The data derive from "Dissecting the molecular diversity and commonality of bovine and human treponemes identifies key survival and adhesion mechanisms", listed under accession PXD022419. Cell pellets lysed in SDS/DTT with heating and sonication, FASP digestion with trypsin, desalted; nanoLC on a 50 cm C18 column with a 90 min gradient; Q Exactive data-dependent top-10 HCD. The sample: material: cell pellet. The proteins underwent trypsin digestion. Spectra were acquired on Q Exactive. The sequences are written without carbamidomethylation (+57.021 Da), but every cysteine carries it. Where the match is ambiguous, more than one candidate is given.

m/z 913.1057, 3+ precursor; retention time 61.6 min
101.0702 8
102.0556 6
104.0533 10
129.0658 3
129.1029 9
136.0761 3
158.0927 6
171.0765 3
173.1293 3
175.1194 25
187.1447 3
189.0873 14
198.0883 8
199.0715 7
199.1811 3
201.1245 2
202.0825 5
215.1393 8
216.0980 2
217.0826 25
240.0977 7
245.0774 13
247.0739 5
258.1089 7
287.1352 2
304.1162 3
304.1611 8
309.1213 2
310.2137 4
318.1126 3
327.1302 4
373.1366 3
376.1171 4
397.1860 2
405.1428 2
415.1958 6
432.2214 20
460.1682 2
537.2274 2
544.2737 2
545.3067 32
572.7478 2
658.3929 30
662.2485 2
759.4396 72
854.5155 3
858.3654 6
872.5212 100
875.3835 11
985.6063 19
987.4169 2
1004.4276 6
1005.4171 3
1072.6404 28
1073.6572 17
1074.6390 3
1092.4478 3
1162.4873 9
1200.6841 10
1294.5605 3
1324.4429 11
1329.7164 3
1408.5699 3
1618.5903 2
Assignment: SESNSNKQESAMDEQSILTLIQER (prob. 99%)
Monoisotopic mass: 2736.2872 Da | Protein match: Cysteine--tRNA ligase (cysS, A0A0B7GS82) | Order taken from the database: S1-E2, N4-Q8, S10-A11, M12-D13
Ion assignments: 872.5212 = y7, 759.4396 = y6, 545.3067 = y4, 658.3929 = y5, 1072.6404 = y9, 175.1194 = y1, 217.0826 = b2, 432.2214 = y3, 985.6063 = y8, 189.0873 = a2, 245.0774 = int. DE, 875.3835 = b8, 1200.6841 = y10, 104.0533 = Imm-M, 1162.4873 = b11, 198.0883 = int. QS-H2O, 215.1393 = int. LT, 101.0702 = Imm-Q, 304.1611 = y2, 240.0977 = int. QE-H2O, 199.0715 = b2-H2O, 258.1089 = int. QE, 158.0927 = y1-NH3, 415.1958 = y3-NH3, 1004.4276 = b9, 102.0556 = Imm-E, 858.3654 = b8-NH3, 202.0825 = int. SN, 247.0739 = int. MD, 376.1171 = int. MDE, 1408.5699 = b13, 373.1366 = int. DEQ, 318.1126 = int. AMD, 173.1293 = int. SI-CO, 854.5155 = y7-H2O, 304.1162 = b3, 187.1447 = int. LT-CO, 287.1352 = y2-NH3, 987.4169 = b9-NH3, 460.1682 = int. DEQS, 201.1245 = int. SI, 405.1428 = int. SAMD, 572.7478 = b11-H2O 2+, 537.2274 = b10-H2O 2+, 216.0980 = int. QS